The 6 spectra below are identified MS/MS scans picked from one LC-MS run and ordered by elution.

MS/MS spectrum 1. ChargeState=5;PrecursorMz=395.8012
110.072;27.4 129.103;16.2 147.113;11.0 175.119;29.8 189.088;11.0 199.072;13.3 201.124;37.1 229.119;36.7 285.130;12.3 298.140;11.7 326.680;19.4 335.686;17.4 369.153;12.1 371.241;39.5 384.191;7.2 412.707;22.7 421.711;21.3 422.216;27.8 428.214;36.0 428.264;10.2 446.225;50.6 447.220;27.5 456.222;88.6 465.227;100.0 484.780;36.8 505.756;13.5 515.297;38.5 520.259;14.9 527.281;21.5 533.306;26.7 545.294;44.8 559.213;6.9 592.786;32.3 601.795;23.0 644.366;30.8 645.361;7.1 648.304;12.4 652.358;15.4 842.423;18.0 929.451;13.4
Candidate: KTDTVVESSVSGDHSGTLR
Estimated confidence: 99%
Precursor error: +2.1 ppm
Neutral mass: 1973.970 Da
Residues whose order the peaks leave open: K1-T4, S8-V10, G12-D13, S15-L18
Fragment annotation: y1 175.119; y5 533.306; y6^2+ 335.686; y8 842.423; y8^2+ 421.711; y9 929.451; y9^2+ 465.227; y12^2+ 601.795; b4 446.225; b5 545.294; b6 644.366; y3-18 371.241; y4-18 428.264; y5-18 515.297; y6-18 652.358; y6-18^2+ 326.680; y7-18^2+ 384.191; y8-18^2+ 412.707; y9-18^2+ 456.222; y10-18^2+ 505.756; y12-18^2+ 592.786; b4-18 428.214; b5-18 527.281; int(TV) 201.124; int(VE) 229.119; imm H 110.072

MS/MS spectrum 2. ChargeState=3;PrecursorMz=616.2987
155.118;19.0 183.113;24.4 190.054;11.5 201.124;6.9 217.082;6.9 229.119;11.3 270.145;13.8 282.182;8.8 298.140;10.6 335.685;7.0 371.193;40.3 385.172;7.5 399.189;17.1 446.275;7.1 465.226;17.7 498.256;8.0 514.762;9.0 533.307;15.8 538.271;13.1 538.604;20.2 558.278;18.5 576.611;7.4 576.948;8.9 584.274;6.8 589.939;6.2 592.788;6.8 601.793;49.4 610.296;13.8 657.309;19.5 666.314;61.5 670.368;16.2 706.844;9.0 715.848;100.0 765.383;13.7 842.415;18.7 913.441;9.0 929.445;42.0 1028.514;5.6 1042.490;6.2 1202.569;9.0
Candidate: TDTVVESSVSGDHSGTLR
Estimated confidence: 99%
Precursor error: +2.1 ppm
Neutral mass: 1845.874 Da
Residues whose order the peaks leave open: T1-D2, G11-D12, G15-R18
Fragment annotation: y4 446.275; y5 533.307; y6 670.368; y6^2+ 335.685; y8 842.415; y9 929.445; y9^2+ 465.226; y10 1028.514; y10^2+ 514.762; y11^2+ 558.278; y12 1202.569; y12^2+ 601.793; y13^2+ 666.314; y14^2+ 715.848; y15^2+ 765.383; b2 217.082; y12-18^2+ 592.788; y13-18^2+ 657.309; y14-18^2+ 706.844; b4-18 399.189; b5-18 498.256; parent-18^3+ 610.296; int(TV-18) 183.113; int(TV) 201.124; int(VE) 229.119

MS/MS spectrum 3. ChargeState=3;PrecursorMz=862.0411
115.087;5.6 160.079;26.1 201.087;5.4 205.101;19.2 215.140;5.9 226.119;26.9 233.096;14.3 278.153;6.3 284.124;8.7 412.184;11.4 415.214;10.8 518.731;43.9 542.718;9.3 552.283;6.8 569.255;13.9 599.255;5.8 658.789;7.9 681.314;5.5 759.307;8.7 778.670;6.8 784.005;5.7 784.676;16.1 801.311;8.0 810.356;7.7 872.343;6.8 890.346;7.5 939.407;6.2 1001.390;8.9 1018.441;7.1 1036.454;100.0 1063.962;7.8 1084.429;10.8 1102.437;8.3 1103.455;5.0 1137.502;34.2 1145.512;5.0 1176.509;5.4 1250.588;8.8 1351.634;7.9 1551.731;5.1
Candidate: [Carbamyl]-MTPQGEC[Carbamidomethyl]SVAETLTPEEEHHMK
Estimated confidence: 90%
Precursor error: -1.0 ppm
Neutral mass: 2583.101 Da
Residues whose order the peaks leave open: M1-E11, E18-H19, M21-K22
Fragment annotation: y2 278.153; y3 415.214; y5 681.314; y6 810.356; y7 939.407; y8 1036.454; y8^2+ 518.731; y9 1137.502; y9^2+ 569.255; y10 1250.588; y11 1351.634; y8-18 1018.441; int(AE) 201.087; int(TL) 215.140; int(PQ) 226.119; int(PQGE) 412.184; int(PEEEHH) 759.307

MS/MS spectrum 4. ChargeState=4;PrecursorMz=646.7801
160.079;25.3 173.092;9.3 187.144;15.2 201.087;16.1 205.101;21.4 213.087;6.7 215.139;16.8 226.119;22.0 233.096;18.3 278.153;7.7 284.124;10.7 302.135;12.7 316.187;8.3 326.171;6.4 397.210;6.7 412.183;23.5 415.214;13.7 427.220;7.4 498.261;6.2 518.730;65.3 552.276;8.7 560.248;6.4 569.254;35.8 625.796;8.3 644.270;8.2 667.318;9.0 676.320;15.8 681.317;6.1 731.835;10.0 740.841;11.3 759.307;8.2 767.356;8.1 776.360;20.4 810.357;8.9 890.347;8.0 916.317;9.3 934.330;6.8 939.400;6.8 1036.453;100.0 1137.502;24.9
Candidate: [Carbamyl]-MTPQGEC[Carbamidomethyl]SVAETLTPEEEHHMK
Estimated confidence: 90%
Precursor error: -4.9 ppm
Neutral mass: 2583.091 Da
Residues whose order the peaks leave open: M1-V9, M21-K22
Fragment annotation: y2 278.153; y3 415.214; y4 552.276; y5 681.317; y6 810.357; y7 939.400; y8 1036.453; y8^2+ 518.730; y9 1137.502; y9^2+ 569.254; y10^2+ 625.796; y11^2+ 676.320; y12^2+ 740.841; y13^2+ 776.360; y9-18^2+ 560.248; y11-18^2+ 667.318; y12-18^2+ 731.835; y13-18^2+ 767.356; int(AE-28) 173.092; int(TL-28) 187.144; int(AE) 201.087; int(TL) 215.139; int(PQ) 226.119; int(AET-18) 284.124; int(AET) 302.135; int(TLT) 316.187; int(PQGE) 412.183; int(PEEEHH) 759.307

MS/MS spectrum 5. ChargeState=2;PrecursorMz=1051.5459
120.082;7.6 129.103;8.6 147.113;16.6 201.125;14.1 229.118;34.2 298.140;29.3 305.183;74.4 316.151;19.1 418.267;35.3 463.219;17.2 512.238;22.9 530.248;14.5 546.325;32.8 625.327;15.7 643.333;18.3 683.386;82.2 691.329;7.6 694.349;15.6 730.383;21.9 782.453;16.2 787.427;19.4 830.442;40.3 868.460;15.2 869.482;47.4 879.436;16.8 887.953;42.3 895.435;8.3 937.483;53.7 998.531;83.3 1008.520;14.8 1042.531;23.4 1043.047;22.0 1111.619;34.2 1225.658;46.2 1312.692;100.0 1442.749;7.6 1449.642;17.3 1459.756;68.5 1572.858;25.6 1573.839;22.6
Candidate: LDVDSLFSNIESVHQISAK
Estimated confidence: 99%
Precursor error: +3.9 ppm
Neutral mass: 2101.077 Da
Residues whose order the peaks leave open: L1-D2, S17-A18
Fragment annotation: y1 147.113; y3 305.183; y4 418.267; y5 546.325; y6 683.386; y7 782.453; y8 869.482; y9 998.531; y10 1111.619; y11 1225.658; y12 1312.692; y13 1459.756; y13^2+ 730.383; y14 1572.858; y15^2+ 830.442; y16^2+ 887.953; y17^2+ 937.483; b2 229.118; b5 530.248; b6 643.333; y1-18 129.103; y16-17^2+ 879.436; b5-18 512.238; b6-18 625.327; a2 201.125; parent-18^2+ 1042.531; int(DSL-18) 298.140; int(DSL) 316.151; int(DSLF) 463.219; imm F 120.082

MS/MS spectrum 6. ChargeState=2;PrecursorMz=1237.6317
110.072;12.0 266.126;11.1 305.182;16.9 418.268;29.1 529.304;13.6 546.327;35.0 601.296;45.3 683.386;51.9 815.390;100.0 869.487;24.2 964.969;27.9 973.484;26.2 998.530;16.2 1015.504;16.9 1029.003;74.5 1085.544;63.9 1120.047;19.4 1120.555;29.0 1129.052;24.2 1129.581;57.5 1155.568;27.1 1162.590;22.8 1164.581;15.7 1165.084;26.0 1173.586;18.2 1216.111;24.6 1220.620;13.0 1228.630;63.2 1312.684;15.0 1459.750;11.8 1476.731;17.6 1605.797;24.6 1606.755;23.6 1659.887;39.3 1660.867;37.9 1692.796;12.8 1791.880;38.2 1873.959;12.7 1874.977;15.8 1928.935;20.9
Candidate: TDRLDVDSLFSNIESVHQISAK
Estimated confidence: 99%
Precursor error: +1.6 ppm
Neutral mass: 2473.249 Da
Residues whose order the peaks leave open: T1-D2, R3-D5, V6-D7, S8-L9, S11-I13
Fragment annotation: y3 305.182; y4 418.268; y5 546.327; y6 683.386; y8 869.487; y9 998.530; y12 1312.684; y13 1459.750; y15 1659.887; y17 1873.959; y20^2+ 1129.581; b5 601.296; b7 815.390; b9 1015.504; b10 1162.590; b13 1476.731; b14 1605.797; b15 1692.796; b16 1791.880; b17 1928.935; b17^2+ 964.969; b18^2+ 1029.003; b19^2+ 1085.544; b20^2+ 1129.052; b21^2+ 1164.581; y5-17 529.304; b20-18^2+ 1120.047; b20-17^2+ 1120.555; b21-18^2+ 1155.568; parent-18^2+ 1228.630; int(HQ) 266.126; imm H 110.072; b21^2+ iso1 1165.084; y17 iso1 1874.977

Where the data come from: The material is from Homo sapiens. Enzyme: trypsin. Method used for fragmentation: HCD.